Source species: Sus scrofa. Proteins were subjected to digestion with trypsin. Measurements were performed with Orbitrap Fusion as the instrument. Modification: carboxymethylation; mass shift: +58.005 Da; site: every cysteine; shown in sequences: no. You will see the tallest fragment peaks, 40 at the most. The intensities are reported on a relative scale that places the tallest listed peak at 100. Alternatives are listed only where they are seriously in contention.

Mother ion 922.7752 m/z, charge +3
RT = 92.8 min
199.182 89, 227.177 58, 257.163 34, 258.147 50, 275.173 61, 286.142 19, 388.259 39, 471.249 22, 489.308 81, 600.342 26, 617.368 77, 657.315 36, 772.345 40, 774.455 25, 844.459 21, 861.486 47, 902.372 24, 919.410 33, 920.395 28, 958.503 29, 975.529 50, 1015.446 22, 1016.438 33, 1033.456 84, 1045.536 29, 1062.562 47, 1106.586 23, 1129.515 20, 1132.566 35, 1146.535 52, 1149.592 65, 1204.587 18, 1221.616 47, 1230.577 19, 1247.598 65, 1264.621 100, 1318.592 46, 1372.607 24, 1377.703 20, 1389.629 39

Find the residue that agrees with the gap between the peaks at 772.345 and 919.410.
The step is 147.065; phenylalanine (F) has residue mass 147.068 and matches it.

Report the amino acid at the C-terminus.
Lysine, symbol K.

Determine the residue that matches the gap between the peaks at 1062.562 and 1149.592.
The peaks are 87.030 apart, matching serine (S) with residue mass 87.032.

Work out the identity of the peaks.
275.173 [y2], 388.259 [y3], 489.308 [y4], 617.368 [y5], 774.455 [y6], 861.486 [y7], 975.529 [y8], 1062.562 [y9], 1149.592 [y10], 1264.621 [y11], 1377.703 [y12], 227.177 [b2], 471.249 [b4], 657.315 [b6], 772.345 [b7], 919.410 [b8], 1033.456 [b9], 1146.535 [b10], 1318.592 [b12], 1389.629 [b13], 257.163 [y2-H2O], 258.147 [y2-NH3], 600.342 [y5-NH3], 844.459 [y7-NH3], 958.503 [y8-NH3], 1045.536 [y9-NH3], 1132.566 [y10-NH3], 1247.598 [y11-NH3], 1015.446 [b9-H2O], 1016.438 [b9-NH3], 1129.515 [b10-NH3], 1372.607 [b13-NH3], 199.182 [a2], 286.142 [int LGD]

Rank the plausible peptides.
LLEDGEDFNLGDALDSSNSR(cit)QTIQK - 0.90

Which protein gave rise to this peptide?
Keratin 18 (KRT18, A0A5G2RBD3), residues 382 to 406.